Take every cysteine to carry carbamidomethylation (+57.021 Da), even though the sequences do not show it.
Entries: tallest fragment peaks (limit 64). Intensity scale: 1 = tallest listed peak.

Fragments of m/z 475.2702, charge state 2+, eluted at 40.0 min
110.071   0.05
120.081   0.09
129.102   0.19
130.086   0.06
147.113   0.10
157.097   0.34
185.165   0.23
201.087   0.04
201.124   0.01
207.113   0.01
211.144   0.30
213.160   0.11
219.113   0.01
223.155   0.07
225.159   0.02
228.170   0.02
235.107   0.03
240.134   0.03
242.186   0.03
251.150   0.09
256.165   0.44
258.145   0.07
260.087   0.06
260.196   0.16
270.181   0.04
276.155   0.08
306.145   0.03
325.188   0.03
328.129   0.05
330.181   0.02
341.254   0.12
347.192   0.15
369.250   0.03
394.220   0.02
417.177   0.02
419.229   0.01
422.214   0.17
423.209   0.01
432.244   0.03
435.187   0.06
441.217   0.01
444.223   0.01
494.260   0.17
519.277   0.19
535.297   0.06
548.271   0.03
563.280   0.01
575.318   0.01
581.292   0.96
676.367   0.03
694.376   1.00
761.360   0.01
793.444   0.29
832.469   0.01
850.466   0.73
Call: VGVISFAQ[+0.9840]K
Confidence: 99%
Chemical formula: C44H72N10O13 | Explained intensity: 79% | Source protein: Transferrin receptor protein 2 (TFR2, Q9UP52) | Position in protein: 275-283 | Taxon: Homo sapiens | Measured neutral mass: 948.526 Da
Labelled peaks:
mz,ion
120.08,immonium F
129.10,a2
130.09,y1-NH3
147.11,y1
157.10,b2
185.17,int VI-CO
201.09,int AQ[+0.9840]
201.12,int IS
207.11,int SF-CO
213.16,int VI
219.11,int FA
228.17,a3
235.11,int SF
256.17,b3
258.15,y2-H2O
270.18,int GVI
276.16,y2
306.15,int SFA
341.25,a4
347.19,y3
369.25,b4
419.23,int ISFA
435.19,int SFAQ[+0.9840]
494.26,y4
563.28,y5-H2O
581.29,y5
676.37,y6-H2O
694.38,y6
793.44,y7
850.47,y8

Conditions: Sample source (organism): Homo sapiens. Digestion: trypsin. Fragmented by HCD.